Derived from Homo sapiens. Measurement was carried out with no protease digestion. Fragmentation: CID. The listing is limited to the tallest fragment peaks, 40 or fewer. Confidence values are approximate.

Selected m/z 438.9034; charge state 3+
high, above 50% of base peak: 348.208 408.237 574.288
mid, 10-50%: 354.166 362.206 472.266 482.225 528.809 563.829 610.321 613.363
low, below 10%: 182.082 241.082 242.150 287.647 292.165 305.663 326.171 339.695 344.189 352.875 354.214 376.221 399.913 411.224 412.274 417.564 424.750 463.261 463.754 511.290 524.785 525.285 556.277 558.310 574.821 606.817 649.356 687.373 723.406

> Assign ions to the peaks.
y1 (182.08), b2-H2O (241.08), internal LQ (242.15), y4 2+ (287.65), internal YK (292.17), b5-H2O 2+ (305.66), y5 2+ (344.19), y8 3+ (352.88), b3-H2O (354.17), b6-H2O 2+ (362.21), y6 2+ (408.24), y3 (411.22), y7-H2O 2+ (463.26), y7-NH3 2+ (463.75), y7 2+ (472.27), b4-H2O (482.23), y8 2+ (528.81), y4-H2O (556.28), b9-H2O 2+ (558.31), y4 (574.29), b5-H2O (610.32), y5 (687.37), b6-H2O (723.41)

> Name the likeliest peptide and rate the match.
EELQKIYKTY [firm]